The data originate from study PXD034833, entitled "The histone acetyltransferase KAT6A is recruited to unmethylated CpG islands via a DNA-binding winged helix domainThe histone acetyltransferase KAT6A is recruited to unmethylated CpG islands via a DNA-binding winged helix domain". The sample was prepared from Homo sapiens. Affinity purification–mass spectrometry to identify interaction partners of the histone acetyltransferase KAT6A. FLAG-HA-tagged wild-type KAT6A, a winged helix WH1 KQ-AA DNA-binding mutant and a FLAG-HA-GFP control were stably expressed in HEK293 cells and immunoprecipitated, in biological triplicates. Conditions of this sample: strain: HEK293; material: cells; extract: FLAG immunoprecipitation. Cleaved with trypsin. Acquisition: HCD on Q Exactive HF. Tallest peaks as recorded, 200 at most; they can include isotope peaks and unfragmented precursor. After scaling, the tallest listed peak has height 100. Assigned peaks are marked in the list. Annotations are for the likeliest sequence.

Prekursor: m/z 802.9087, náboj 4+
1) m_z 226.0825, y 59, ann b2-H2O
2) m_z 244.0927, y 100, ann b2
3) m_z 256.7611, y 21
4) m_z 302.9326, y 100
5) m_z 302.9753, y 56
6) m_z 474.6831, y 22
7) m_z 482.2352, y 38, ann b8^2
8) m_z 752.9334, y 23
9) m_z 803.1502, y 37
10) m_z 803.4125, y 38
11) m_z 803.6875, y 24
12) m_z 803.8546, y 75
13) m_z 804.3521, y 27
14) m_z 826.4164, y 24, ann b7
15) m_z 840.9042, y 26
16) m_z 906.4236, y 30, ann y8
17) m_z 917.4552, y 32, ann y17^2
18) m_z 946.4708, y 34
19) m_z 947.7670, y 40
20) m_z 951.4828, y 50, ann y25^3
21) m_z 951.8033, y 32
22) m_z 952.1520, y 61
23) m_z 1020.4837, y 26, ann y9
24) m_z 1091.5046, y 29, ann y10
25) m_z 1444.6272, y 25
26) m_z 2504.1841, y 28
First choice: ENIPTDRHIWITAAKLEEANGNTQMVEK (90%)
Chemical formula: C138H222N40O46S
Precursor mass error: +2.3 ppm
Intensity explained: 37%
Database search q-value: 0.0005
Observed mass: 3207.606 Da